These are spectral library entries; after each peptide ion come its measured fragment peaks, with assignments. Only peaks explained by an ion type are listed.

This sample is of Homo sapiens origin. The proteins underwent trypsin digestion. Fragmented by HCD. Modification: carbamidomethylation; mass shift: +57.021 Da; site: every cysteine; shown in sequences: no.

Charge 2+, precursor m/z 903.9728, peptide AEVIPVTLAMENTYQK
(129.102 6)(y(1)-H2O) (136.076 6)(imm. Y) (147.113 6)(y(1)) (169.134 14)(PV-CO internal)
(173.129 3)(VT-CO internal) (185.129 3)(LA internal) (197.129 6)(PV internal) (201.088 55)(b(2))
(201.124 5)(VT internal) (211.145 4)(IP internal) (215.139 3)(TL internal) (272.162 4)(a(3))
(280.167 3)(PVT-H2O internal) (298.177 6)(PVT internal) (300.156 100)(b(3)) (411.263 4)(IPVT internal)
(413.244 7)(b(4)) (697.856 21)(y(12)^2+) (913.410 11)(y(7)) (966.445 15)(y(8)-H2O)
(984.445 17)(y(8)) (1198.576 21)(y(10)) (1297.648 7)(y(11)) (1394.701 75)(y(12))
Match probability: 0.99